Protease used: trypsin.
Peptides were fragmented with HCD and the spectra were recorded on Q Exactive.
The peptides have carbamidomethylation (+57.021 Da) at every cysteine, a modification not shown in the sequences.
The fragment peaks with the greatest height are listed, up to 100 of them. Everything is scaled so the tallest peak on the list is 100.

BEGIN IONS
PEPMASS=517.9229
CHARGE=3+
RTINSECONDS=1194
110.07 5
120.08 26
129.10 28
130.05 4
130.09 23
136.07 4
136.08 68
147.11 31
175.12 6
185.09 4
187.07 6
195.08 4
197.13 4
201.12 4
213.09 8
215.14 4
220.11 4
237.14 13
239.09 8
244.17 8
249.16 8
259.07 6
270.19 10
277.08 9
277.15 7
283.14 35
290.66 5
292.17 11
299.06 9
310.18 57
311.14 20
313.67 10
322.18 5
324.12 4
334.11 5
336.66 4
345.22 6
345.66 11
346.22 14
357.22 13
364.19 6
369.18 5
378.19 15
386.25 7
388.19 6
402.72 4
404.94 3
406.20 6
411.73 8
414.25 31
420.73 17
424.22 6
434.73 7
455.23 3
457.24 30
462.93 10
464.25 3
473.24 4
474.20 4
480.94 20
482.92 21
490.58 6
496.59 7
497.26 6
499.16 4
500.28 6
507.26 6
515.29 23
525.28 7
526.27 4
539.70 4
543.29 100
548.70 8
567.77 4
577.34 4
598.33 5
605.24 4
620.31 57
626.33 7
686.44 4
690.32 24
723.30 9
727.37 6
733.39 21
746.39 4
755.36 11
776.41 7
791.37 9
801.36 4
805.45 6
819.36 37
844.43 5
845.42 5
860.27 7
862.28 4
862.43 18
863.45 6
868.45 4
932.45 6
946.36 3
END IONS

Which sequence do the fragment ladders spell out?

The 3+ precursor at m/z 517.9229 corresponds to a neutral mass of 1550.747 Da.

Series: y; read from: C-terminus; start: water plus a proton (19.018):
y1 147.11: +128.09 = K
y2 310.18: +163.07 = Y
y3 457.24: +147.06 = F
y4 620.31: +163.07 = Y
y5 733.39: +113.08 = L/I
y6 862.43: +129.04 = E
MH+ minus the last y ion: 689.32 = a stretch that the mass alone does not identify

Beginning at a proton (1.007), read the b ions from the N-terminus:
b2 270.19: +269.18 = a gap, perhaps L/I + R
b3 357.22: +87.03 = S
b4 414.25: +57.03 = G
b5 543.29: +129.04 = E
b6 690.32: +147.03 = M(+15.99)
b7 819.36: +129.04 = E
b8 932.45: +113.09 = L/I

These steps get as far as <gap 269.18>SGEM[Oxidation]ELYFYK, leaving the gaps open. Leu and Ile weigh the same, so both are written L.

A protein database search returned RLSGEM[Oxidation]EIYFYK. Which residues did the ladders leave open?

269.18 = RL (calculated 269.185)
The whole peptide comes to 1550.744 Da, against 1550.747 measured.

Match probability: 99%
Peak annotations: 120.08 immonium F | 129.10 y1-18 | 130.09 y1-17 | 136.08 immonium Y | 147.11 y1 | 187.07 GE internal | 201.12 LS internal | 249.16 IY-28 internal | 259.07 EM[Oxidation]-18 internal | 270.19 b2 | 277.08 EM[Oxidation] internal | 277.15 IY internal | 283.14 YF-28 internal | 292.17 y2-18 | 310.18 y2 | 311.14 YF internal | 334.11 GEM[Oxidation] internal | 336.66 b6-18^2 | 345.66 b6^2 | 357.22 b3 | 386.25 a4 | 388.19 EIY-18 internal | 406.20 EIY internal | 414.25 b4 | 424.22 IYF internal | 457.24 y3 | 474.20 YFY internal | 496.59 p-64^3 | 515.29 a5 | 525.28 b5-18 | 526.27 b5-17 | 543.29 b5 | 620.31 y4 | 626.33 b6-64 | 690.32 b6 | 733.39 y5 | 755.36 b7-64 | 791.37 a7 | 801.36 b7-18 | 819.36 b7 | 844.43 y6-18 | 845.42 y6-18 iso1 | 862.43 y6 | 868.45 b8-64 | 932.45 b8